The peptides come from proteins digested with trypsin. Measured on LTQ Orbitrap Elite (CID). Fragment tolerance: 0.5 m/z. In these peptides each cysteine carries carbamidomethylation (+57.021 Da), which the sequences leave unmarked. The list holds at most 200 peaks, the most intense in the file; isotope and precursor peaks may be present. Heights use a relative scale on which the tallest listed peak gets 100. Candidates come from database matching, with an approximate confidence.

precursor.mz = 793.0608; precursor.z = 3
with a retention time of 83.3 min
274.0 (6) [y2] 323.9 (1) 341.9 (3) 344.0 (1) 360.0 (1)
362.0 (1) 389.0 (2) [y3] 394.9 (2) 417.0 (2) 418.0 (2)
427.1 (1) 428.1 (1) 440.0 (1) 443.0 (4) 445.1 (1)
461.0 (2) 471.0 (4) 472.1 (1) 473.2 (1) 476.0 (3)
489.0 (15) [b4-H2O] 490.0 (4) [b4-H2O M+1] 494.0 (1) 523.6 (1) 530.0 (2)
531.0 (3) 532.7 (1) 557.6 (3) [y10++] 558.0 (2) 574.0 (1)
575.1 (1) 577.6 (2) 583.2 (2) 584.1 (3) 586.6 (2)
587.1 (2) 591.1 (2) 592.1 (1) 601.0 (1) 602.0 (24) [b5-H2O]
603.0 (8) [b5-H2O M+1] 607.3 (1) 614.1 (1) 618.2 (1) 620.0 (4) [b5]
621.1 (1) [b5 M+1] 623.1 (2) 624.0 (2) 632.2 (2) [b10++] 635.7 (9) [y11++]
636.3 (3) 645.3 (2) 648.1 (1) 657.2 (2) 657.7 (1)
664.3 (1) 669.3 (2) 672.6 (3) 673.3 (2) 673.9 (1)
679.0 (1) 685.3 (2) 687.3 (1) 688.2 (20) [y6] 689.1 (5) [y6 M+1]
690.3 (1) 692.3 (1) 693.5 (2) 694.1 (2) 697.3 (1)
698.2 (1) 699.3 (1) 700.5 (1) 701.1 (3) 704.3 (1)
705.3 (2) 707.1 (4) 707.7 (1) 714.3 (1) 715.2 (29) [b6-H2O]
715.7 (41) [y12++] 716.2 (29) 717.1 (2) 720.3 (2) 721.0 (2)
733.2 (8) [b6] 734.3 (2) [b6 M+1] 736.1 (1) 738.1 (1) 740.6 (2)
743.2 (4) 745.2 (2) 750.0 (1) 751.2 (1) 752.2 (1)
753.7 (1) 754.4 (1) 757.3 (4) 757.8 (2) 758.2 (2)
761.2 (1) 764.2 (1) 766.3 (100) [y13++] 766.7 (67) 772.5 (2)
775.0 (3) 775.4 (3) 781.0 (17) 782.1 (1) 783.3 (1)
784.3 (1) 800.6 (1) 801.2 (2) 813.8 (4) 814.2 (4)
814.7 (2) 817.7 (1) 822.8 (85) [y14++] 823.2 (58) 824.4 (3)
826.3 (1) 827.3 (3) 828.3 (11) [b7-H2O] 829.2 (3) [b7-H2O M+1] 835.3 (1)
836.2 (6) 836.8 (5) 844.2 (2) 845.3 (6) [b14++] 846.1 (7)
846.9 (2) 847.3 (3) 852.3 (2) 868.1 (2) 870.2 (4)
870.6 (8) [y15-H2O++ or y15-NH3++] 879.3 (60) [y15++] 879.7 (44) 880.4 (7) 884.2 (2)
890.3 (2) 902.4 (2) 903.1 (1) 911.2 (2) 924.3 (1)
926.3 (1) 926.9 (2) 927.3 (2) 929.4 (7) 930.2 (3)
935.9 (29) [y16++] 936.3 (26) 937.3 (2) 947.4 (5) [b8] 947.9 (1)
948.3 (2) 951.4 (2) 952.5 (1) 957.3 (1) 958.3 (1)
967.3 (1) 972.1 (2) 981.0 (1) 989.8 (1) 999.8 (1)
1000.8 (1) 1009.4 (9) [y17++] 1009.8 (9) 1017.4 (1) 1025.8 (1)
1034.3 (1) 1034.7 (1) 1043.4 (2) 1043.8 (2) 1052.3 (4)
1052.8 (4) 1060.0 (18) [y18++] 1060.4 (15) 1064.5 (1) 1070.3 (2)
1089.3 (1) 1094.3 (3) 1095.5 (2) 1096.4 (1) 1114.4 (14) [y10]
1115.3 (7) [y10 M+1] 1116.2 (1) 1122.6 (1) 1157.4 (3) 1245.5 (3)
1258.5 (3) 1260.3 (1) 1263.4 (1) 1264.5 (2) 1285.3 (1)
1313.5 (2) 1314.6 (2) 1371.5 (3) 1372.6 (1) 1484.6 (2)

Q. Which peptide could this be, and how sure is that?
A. EETFLLLTCRPDLTPSDDVR - 99%

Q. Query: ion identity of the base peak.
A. Peak at m/z 766.3, assigned y13++: the last 13 residues (TCRPDLTPSDDVR), charge 2+.

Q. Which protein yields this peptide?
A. Nucleotidyltransferase family protein (EHI47_31765, A0A444HM05, Rhizobium leguminosarum), residues 7 to 26; the same sequence is also encoded elsewhere (other genes: 2).